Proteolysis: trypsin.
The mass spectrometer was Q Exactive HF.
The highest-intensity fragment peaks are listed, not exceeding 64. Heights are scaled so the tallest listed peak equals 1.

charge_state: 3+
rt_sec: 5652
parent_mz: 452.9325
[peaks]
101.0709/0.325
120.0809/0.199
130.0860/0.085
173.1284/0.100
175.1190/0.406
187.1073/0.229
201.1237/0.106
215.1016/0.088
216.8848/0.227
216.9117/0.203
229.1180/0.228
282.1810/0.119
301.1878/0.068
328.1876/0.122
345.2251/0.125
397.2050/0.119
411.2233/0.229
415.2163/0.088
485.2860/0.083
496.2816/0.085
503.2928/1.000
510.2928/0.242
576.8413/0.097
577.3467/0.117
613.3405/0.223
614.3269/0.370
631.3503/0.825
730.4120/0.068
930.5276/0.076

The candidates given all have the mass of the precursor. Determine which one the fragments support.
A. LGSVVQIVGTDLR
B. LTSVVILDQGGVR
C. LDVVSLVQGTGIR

Selected: C, LDVVSLVQGTGIR.

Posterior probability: 99%
Fragment assignments: y5 503.2928, y6 631.3503, y1 175.1190, y6-NH3 614.3269, imm(Q) 101.0709, int VS 187.1073, b2 229.1180, y6-H2O 613.3405, y3 345.2251, b3 328.1876, a2 201.1237, int DV 215.1016, b5-H2O 496.2816, y5-H2O 485.2860, y9 930.5276, y7 730.4120